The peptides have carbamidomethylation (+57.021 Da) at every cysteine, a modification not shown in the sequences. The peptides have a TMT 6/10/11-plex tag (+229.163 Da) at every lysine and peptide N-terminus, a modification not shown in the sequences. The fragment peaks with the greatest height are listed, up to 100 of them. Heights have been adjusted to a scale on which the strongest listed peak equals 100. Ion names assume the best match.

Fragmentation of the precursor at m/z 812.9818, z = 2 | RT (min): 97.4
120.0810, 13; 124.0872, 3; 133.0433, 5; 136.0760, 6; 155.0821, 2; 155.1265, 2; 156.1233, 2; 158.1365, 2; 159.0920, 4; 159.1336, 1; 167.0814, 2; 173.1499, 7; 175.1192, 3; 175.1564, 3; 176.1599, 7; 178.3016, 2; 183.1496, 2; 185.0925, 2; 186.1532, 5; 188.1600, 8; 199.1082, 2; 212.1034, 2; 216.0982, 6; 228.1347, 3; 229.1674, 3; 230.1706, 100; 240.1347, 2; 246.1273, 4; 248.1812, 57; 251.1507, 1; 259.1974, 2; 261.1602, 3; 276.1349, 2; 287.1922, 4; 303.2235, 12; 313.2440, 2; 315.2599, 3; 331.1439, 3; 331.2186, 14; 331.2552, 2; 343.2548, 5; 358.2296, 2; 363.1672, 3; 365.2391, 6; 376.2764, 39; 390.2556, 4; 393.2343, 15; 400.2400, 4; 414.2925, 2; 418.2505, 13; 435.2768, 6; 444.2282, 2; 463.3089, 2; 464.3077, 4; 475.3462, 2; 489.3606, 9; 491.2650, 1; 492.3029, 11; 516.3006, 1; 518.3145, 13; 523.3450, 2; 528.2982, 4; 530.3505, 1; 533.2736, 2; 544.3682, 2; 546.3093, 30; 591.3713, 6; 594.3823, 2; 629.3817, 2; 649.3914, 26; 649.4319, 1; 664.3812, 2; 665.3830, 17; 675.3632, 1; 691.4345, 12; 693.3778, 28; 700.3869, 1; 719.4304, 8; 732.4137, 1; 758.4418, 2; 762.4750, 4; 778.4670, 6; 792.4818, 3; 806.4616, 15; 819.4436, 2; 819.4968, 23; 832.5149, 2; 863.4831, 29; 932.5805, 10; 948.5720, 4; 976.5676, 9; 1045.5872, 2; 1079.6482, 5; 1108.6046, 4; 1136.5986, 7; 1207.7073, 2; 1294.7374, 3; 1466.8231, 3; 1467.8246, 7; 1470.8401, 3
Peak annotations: y1 +K at 376.2764; y2 +I at 489.3606; y3 +C at 649.3914; y4 +I at 762.4750; y5 +G at 819.4968; y6 +L at 932.5805; y7 +F at 1079.6482; y8 +Q at 1207.7073; y9 +S at 1294.7374; b1 +T at 331.2186; b2 +S at 418.2505; b3 +Q at 546.3093; b4 +F at 693.3778; b5 +L at 806.4616; b6 +G at 863.4831; b7 +I at 976.5676; b8 +C at 1136.5986; b2-H2O at 400.2400; b3-H2O at 528.2982; b4-H2O at 675.3632; a1 at 303.2235; a2 at 390.2556; a3 at 518.3145; a4 at 665.3830; a5 at 778.4670; a7 at 948.5720; a8 at 1108.6046; int(SQ) at 216.0982; int(FL) at 261.1602; int(QF) at 276.1349; int(GIC) at 331.1439; int(SQF) at 363.1672; int(LGIC) at 444.2282; imm(F) at 120.0810; imm(C(cam)) at 133.0433; tag ion at 230.1706
Call: TSQFLGICIK
How sure: confident
Mods: only the fixed ones
Chemical formula: C68[13C]8H127N15[15N]2O19S
Precursor error: +4.1 ppm
Matched intensity: 63%
Backbone bonds with an ion: 9 of 9
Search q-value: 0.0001
Source protein: Large ribosomal subunit protein bL19m (Mrpl19, Q9D338)
Precursor neutral mass: 1623.949 Da

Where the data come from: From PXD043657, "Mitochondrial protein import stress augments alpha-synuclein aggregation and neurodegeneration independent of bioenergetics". Source species: Mus musculus. Sample details: material: spinal cord, Triton X-100 insoluble fraction; extract: 0.5% Triton X-100 insoluble fraction. Digestion: trypsin. Acquired on Orbitrap Fusion Lumos.